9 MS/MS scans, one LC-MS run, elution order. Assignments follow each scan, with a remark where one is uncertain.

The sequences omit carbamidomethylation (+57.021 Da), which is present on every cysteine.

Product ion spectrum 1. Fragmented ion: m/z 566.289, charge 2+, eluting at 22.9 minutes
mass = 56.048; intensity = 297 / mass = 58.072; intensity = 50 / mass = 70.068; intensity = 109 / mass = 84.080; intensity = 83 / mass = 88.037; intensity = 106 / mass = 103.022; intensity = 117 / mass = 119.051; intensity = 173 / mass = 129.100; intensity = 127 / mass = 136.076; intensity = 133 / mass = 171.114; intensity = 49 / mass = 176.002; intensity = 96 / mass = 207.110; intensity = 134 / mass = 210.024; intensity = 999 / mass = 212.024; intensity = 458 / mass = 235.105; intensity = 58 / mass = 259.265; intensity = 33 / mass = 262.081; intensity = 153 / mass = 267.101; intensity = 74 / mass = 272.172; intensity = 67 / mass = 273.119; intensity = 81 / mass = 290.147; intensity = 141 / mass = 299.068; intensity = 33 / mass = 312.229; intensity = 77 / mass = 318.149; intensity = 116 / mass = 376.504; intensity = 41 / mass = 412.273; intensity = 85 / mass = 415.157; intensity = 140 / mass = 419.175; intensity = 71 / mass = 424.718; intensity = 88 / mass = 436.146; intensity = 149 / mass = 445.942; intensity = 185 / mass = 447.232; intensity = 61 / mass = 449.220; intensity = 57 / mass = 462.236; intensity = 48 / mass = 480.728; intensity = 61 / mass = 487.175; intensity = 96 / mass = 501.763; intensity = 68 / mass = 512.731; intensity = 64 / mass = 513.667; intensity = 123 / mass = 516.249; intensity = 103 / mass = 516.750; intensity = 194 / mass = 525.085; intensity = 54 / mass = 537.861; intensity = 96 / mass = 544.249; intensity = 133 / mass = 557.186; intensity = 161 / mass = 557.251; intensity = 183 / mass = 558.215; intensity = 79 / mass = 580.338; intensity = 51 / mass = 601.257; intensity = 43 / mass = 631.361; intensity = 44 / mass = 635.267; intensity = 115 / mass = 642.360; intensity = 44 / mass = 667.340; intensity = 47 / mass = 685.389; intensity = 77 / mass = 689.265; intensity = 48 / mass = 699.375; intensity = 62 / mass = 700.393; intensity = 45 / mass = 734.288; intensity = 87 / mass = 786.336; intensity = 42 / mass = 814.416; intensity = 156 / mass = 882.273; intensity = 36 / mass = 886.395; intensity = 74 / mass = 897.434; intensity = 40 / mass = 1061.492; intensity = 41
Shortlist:
1. VAM(ox)NGPVGVDR picked at isotope +1 | medium, 65%
2. VAM(ox)N(deam)GPVGVDR | very low, 5%
The 1 Da shift has two readings: isotope or deamidation.
Fragment annotation under the best match:
70.068  imm P
171.114  b2
273.119  y2-NH3
290.147  y2
318.149  b3
480.728  y9++
516.249  y10++
516.750  y10++ isotope
642.360  y6
699.375  y7

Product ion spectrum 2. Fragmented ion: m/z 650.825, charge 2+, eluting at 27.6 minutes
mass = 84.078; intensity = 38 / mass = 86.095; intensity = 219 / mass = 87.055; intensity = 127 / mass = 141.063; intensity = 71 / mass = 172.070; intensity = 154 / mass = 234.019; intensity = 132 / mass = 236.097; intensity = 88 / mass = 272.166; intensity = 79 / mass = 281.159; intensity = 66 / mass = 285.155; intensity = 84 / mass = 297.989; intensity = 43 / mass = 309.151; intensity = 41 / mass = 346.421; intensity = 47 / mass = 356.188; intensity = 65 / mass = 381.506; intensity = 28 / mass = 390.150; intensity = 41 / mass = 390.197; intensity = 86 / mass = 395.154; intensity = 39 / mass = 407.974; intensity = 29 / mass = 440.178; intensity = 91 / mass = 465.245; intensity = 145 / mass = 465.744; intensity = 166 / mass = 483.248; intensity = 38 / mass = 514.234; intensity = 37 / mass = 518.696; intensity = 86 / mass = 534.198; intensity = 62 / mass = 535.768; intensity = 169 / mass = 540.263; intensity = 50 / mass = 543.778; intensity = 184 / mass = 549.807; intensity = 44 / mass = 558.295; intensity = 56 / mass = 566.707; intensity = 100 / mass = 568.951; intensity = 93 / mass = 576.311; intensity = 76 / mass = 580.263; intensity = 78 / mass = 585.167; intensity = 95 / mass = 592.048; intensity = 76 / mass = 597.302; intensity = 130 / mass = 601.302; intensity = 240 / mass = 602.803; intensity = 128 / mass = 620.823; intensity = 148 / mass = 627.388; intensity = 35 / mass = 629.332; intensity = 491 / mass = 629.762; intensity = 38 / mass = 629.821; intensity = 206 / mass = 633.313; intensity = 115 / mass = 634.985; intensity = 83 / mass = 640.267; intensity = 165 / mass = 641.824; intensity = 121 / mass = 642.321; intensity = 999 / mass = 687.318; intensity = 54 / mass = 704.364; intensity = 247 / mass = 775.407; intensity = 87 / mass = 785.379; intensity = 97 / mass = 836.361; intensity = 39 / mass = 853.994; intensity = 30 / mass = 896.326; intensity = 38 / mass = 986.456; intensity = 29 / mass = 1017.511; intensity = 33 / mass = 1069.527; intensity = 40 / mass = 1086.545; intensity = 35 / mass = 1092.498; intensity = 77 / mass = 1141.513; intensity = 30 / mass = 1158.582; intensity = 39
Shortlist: none found

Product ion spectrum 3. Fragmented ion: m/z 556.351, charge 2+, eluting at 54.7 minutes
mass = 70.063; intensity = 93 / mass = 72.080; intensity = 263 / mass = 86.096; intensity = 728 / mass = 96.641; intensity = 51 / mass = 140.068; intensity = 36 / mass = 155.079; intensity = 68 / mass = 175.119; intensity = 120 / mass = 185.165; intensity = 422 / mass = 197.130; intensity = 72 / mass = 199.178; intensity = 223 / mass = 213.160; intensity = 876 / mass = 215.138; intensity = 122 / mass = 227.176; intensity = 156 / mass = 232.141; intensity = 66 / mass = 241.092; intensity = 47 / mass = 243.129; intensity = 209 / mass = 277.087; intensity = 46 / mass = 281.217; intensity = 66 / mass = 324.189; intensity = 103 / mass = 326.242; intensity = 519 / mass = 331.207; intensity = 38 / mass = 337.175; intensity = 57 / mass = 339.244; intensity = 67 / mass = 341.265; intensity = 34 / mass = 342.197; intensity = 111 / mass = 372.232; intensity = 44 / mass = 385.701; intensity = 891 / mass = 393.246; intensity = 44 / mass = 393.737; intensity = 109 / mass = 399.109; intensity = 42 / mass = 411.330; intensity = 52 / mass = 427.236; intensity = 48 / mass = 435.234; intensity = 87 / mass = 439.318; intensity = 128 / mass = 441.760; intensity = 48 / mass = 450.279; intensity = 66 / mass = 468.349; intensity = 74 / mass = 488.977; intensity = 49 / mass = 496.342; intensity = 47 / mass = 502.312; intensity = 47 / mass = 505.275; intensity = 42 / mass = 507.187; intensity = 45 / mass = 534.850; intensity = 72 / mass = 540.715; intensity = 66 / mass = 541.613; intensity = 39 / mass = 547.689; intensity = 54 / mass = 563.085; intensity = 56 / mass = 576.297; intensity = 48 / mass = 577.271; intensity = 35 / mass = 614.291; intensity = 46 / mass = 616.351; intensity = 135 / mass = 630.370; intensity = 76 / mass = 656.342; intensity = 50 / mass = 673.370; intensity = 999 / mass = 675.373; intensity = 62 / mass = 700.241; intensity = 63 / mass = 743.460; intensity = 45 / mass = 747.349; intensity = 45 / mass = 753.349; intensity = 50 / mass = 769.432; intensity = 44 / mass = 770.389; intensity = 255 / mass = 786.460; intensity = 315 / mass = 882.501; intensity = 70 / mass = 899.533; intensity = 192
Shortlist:
1. VLIIGGGK(carb)VGR | fairly high, 85%
Theoretical neutral mass: 1110.6873 Da; Protein: NAD-dependent epimerase/dehydratase family protein (kefC, I3R641)
Fragment annotation:
72.080  imm V
86.096  imm L/I
175.119  y1
185.165  a2
213.160  b2
227.176  internal LI
232.141  y2
326.242  b3
331.207  y3
393.737  y8++
441.760  y9-NH3++
450.279  y9++
496.342  b5
502.312  y4
616.351  y6
656.342  y7-NH3
673.370  y7
769.432  y8-NH3
786.460  y8
882.501  y9-NH3
899.533  y9

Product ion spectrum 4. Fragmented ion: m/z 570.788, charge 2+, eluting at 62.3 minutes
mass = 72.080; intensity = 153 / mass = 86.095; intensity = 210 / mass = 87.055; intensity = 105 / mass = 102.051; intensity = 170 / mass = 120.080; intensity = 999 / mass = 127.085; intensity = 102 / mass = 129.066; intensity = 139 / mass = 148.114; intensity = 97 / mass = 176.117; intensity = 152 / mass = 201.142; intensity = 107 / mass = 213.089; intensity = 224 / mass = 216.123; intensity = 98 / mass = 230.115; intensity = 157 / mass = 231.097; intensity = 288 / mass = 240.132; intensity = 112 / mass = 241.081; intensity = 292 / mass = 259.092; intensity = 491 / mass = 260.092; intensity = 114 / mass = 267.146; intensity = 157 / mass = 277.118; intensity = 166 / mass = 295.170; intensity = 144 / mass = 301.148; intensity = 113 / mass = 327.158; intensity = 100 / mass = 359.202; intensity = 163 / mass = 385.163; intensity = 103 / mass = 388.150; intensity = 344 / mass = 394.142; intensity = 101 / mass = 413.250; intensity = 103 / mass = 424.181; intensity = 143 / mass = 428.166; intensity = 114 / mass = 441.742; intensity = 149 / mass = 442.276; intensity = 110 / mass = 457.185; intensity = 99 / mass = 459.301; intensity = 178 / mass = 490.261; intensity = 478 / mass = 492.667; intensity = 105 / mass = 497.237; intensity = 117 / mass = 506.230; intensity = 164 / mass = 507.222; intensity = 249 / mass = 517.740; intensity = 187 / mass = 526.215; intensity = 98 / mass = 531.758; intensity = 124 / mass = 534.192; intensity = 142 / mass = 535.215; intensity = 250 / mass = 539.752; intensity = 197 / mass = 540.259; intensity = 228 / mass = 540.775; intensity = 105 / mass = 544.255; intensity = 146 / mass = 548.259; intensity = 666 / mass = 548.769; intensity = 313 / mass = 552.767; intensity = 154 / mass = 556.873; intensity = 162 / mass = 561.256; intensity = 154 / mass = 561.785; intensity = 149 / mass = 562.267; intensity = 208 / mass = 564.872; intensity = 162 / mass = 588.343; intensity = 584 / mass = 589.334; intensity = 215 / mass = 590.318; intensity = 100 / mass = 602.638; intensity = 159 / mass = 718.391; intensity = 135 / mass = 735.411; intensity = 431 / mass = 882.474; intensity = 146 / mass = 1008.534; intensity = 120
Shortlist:
1. EEFFEK(carb)IR | fairly high, 85%
Theoretical neutral mass: 1139.5611 Da; Protein: NADH dehydrogenase, subunit CD (Ubiquinone) (nuoCD, I3R386)
Fragment annotation:
86.095  imm L/I
120.080  imm F
231.097  a2
241.081  b2-H2O
259.092  b2
277.118  internal EF
301.148  internal EK(carb)
359.202  y5-H2O++
388.150  b3-H2O
424.181  internal EFF
441.742  y6++
442.276  y3-NH3
459.301  y3
535.215  b4-H2O
561.785  prec-H2O++
562.267  prec-NH3++
588.343  y4
718.391  y5-NH3
735.411  y5
882.474  y6

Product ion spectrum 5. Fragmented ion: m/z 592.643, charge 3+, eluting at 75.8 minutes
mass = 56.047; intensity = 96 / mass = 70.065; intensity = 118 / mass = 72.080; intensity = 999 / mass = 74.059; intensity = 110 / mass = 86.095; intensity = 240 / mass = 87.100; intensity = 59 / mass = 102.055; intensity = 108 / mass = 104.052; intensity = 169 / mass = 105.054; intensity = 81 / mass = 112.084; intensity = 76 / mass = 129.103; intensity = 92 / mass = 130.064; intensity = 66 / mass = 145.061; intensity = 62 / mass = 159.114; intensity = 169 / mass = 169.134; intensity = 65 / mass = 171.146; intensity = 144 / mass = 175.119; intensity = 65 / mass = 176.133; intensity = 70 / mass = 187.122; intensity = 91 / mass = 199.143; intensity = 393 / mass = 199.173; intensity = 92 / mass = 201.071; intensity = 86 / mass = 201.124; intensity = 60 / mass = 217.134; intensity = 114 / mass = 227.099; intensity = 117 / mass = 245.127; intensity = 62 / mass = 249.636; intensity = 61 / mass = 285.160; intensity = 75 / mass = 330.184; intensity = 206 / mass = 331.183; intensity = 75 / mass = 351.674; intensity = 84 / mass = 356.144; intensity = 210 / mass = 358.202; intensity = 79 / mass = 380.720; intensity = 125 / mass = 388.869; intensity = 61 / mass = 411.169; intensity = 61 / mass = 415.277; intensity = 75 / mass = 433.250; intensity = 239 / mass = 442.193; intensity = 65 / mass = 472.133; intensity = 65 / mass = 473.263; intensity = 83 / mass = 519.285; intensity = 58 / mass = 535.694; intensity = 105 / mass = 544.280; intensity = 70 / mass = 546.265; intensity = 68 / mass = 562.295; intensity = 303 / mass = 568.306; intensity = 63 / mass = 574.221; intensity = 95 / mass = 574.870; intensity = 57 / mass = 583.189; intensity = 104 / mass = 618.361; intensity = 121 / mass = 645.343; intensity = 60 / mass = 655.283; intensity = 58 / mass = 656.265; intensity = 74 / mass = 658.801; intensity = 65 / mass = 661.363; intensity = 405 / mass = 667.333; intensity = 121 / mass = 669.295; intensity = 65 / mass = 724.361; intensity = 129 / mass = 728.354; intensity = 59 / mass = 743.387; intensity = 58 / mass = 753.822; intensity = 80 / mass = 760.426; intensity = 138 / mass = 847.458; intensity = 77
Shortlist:
1. VVMIPEEMSVVESK(carb)R | fairly high, 90%
Theoretical neutral mass: 1774.8957 Da; Protein: Arsenic ABC transporter ATPase (arsA, I3R2E6)
Fragment annotation:
70.065  imm P
72.080  imm V
86.095  imm L/I
87.100  imm L/I isotope
102.055  imm E
104.052  imm M
171.146  a2
175.119  y1
199.143  b2
217.134  y3++
330.184  b3
331.183  y5++
356.144  internal PEE
380.720  y6++
433.250  y3
544.280  y4-H2O
562.295  y4
574.221  internal PEEMS
658.801  y11-NH3++
661.363  y5
667.333  y11++
760.426  y6
847.458  y7

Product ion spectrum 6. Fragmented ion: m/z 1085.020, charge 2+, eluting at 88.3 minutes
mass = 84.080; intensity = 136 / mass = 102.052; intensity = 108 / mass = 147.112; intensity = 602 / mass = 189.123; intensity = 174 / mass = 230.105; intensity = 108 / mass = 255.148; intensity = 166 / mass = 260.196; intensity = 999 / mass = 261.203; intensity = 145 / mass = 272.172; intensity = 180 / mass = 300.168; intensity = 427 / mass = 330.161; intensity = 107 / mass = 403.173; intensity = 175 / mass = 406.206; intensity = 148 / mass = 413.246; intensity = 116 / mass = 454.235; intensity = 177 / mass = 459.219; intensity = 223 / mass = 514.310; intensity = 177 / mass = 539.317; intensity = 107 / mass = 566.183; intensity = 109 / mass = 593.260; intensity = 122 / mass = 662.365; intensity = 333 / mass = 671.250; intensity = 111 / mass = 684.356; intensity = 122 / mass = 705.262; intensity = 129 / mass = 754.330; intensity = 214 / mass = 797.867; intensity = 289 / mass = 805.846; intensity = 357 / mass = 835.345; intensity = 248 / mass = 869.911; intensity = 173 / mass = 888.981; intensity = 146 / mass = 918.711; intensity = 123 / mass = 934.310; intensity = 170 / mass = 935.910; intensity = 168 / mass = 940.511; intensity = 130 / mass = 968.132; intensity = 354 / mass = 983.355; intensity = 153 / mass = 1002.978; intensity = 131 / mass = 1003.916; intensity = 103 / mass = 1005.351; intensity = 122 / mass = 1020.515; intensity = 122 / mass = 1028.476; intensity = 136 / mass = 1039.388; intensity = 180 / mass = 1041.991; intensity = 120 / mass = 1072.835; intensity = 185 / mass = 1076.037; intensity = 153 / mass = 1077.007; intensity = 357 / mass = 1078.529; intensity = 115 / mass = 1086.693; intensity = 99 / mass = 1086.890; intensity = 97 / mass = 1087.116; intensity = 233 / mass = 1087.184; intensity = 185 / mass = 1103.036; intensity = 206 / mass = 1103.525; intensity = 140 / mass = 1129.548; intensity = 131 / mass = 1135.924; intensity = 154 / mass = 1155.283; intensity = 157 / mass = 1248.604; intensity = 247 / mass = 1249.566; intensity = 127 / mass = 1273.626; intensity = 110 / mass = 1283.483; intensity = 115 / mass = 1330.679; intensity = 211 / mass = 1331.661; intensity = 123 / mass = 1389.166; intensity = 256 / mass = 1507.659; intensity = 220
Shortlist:
1. LWLATQADNDEIDSLSDLK with a sodium ion in place of a proton (+21.982 Da) (unlocalised) | low, 40%
Fragment annotation:
84.080  imm K-NH3
147.112  y1
260.196  y2
272.172  a2
300.168  b2
413.246  b3
662.365  y6
1028.476  y18++
1248.604  y11
1507.659  b13

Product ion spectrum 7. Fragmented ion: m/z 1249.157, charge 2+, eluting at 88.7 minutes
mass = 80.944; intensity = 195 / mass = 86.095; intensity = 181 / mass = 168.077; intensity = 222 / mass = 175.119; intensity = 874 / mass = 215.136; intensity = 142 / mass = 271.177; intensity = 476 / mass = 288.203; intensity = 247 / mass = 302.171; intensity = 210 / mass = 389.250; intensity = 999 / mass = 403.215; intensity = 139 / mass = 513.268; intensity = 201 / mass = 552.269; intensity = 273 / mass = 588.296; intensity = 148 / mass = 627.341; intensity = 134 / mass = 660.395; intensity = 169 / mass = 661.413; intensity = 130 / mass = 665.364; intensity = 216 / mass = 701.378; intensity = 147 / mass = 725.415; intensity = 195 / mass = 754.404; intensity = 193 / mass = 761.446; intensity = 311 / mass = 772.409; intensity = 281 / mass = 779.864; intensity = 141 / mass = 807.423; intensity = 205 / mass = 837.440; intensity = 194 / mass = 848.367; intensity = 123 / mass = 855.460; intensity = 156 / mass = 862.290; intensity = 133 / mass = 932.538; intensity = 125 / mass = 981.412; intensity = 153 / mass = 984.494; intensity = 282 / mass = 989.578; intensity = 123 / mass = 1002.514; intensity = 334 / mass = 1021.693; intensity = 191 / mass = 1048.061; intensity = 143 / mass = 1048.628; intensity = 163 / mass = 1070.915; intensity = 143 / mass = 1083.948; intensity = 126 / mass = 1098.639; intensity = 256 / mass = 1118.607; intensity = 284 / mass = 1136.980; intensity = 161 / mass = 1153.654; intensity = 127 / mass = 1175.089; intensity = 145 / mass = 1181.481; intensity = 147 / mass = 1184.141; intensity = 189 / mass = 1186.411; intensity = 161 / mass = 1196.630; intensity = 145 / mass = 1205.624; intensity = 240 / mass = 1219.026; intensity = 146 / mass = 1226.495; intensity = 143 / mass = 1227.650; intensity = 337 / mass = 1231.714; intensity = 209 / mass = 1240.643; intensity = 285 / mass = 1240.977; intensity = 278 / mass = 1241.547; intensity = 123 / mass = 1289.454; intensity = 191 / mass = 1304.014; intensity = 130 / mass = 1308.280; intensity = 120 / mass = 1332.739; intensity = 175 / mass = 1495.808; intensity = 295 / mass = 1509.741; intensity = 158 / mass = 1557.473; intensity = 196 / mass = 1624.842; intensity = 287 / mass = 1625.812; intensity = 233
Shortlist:
1. STLTQGLATEYTLEGK(carb)TASITLR | fairly high, 90%
Theoretical neutral mass: 2496.3071 Da; Protein: ABC transporter substrate-binding protein (oppA, I3R270)
Fragment annotation:
86.095  imm L/I
175.119  y1
215.136  internal TL
271.177  y2-NH3
288.203  y2
302.171  b3
389.250  y3
403.215  b4
513.268  b5-H2O
588.296  b6
660.395  y6
701.378  b7
754.404  b8-H2O
761.446  y7
772.409  b8
855.460  b9-H2O
932.538  y8
984.494  b10-H2O
989.578  y9
1002.514  b10
1048.061  y19++
1118.607  y10
1196.630  y22-H2O++
1205.624  y22++
1231.714  y11
1240.643  prec-NH3++
1332.739  y12
1495.808  y13
1624.842  y14

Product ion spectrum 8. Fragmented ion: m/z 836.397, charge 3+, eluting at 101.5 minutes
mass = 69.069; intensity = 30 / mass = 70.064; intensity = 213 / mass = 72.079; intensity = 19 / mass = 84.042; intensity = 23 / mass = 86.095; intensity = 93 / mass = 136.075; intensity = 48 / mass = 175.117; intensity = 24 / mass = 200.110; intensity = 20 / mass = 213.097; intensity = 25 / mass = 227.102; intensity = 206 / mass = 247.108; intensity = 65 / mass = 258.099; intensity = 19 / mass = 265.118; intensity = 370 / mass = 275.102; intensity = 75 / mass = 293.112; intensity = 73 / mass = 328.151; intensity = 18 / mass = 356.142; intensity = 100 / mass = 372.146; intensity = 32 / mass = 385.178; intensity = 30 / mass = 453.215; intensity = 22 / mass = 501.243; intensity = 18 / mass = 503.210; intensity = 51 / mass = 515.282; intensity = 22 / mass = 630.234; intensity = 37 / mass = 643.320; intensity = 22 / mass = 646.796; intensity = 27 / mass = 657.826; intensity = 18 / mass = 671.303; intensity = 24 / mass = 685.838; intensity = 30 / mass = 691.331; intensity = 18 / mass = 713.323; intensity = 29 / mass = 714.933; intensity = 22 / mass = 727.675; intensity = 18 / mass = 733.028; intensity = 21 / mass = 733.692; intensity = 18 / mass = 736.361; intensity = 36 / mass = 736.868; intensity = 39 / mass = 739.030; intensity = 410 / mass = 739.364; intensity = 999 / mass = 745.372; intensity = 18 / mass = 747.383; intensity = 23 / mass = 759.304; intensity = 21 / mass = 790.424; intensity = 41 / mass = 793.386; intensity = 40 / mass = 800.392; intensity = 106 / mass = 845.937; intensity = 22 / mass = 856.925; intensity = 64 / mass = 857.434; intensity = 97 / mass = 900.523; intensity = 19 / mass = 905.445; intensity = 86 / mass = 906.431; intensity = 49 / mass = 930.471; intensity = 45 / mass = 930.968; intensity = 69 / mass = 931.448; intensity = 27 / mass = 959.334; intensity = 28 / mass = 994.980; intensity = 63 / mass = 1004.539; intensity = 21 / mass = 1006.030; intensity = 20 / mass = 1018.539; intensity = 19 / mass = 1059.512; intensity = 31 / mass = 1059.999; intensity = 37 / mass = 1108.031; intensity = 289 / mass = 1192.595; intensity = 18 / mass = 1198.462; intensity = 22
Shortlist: none found

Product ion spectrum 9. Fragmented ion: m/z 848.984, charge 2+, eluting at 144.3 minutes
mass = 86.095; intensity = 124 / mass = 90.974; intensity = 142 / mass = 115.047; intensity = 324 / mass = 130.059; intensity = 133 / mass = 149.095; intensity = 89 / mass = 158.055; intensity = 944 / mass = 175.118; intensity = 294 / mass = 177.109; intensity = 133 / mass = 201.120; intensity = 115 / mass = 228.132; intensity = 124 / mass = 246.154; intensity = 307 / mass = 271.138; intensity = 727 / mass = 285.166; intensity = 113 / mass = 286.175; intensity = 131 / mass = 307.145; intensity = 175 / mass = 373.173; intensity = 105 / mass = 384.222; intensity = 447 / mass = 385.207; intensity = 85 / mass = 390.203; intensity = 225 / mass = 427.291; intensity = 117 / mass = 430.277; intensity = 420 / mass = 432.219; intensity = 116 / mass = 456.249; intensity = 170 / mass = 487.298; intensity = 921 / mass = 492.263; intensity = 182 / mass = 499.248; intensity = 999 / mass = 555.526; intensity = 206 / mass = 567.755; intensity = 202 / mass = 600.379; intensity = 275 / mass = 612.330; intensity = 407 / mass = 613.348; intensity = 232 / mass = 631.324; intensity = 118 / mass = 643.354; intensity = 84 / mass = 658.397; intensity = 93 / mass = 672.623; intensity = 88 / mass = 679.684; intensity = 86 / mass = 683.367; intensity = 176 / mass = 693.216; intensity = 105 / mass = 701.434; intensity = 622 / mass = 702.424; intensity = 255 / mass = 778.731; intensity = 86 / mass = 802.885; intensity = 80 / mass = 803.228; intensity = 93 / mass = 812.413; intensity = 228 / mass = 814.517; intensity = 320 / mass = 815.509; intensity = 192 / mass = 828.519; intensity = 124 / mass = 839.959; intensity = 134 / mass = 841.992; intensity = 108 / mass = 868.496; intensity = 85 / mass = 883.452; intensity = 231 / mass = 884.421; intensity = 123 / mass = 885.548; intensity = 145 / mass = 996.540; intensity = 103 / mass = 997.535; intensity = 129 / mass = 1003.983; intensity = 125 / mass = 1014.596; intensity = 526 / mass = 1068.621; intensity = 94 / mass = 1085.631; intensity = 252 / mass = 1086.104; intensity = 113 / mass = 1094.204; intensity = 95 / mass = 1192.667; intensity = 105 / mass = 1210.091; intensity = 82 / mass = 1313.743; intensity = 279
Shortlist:
1. (carb)-NILDIAEAITLGALAR | fairly high, 90%
Theoretical neutral mass: 1695.9519 Da; Protein: succinate dehydrogenase (sdhA, I3R8D5)
Fragment annotation:
86.095  imm L/I
130.059  a1
158.055  b1
175.118  y1
246.154  y2
271.138  b2
286.175  internal AIT
384.222  b3
385.207  internal IAEA
430.277  y4
487.298  y5
499.248  b4
600.379  y6
612.330  b5
683.367  b6
701.434  y7
812.413  b7
814.517  y8
883.452  b8
885.548  y9
996.540  b9
997.535  b9 isotope
1014.596  y10
1068.621  y11-NH3
1085.631  y11
1192.667  b11-H2O
1313.743  y13

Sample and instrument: Origin (species): Haloferax mediterranei ATCC 33500. Recorded for this sample: strain: R-4 (ATCC 33500); material: membrane fraction (detergent micelles); genotype: wild type; treatment: anaerobic with 50 mM nitrate (denitrifying); time: 6 days anaerobic incubation; medium: 20% salt water with 0.5% yeast extract; extract: Triton X-100 solubilised membrane proteins; method: reversed-phase peptide LC, positive ESI QTOF, Auto MS/MS. Peptides were generated by digestion with trypsin. Fragmentation method: CID.